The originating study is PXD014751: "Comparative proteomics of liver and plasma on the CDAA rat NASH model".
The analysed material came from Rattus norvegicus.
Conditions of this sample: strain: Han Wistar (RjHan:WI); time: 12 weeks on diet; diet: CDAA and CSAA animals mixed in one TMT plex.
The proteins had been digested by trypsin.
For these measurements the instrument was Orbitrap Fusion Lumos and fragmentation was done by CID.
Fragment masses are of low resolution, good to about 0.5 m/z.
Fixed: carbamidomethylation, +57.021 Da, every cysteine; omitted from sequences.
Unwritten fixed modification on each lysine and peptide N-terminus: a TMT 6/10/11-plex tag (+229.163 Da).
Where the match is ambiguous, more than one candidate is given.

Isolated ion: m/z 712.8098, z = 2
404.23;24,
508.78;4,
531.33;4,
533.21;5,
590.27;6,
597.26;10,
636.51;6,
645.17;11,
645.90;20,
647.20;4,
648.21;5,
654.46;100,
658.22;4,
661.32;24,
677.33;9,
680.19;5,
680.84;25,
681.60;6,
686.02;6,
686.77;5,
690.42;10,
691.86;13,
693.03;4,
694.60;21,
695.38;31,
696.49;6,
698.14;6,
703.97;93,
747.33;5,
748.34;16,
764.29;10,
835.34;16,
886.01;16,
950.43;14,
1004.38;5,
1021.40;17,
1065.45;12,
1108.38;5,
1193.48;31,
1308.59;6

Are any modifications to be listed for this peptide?
No modifications to list.

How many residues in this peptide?
Number of residues: 11.

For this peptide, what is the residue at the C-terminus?
Valine, i.e. V.

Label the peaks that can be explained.
590.27 is y5 | 677.33 is y6 +S | 764.29 is y7 +S | 1021.40 is y9 +PC | 1108.38 is y10 +S | 404.23 is b2 +SS | 661.32 is b4 +PC | 748.34 is b5 +S | 835.34 is b6 +S | 950.43 is b7 +D | 1065.45 is b8 +D | 1193.48 is b9 +Q | 747.33 is y7-NH3 | 1004.38 is y9-NH3 | 703.97 is p-H2O 2+

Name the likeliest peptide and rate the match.
SSPCSSDDQNV (99%)

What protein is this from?
Alpha-1-inhibitor 3 (A1i3, P14046), residues 1467 to 1477 (not unique: other genes encoding it, 1).

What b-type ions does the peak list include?
b2, b4, b5, b6, b7, b8 and b9.

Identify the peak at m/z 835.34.
The ion b6 accounts for m/z 835.34: the first 6 residues (SSPCSS), charge 1+.

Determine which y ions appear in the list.
y5, y6, y7, y9 and y10.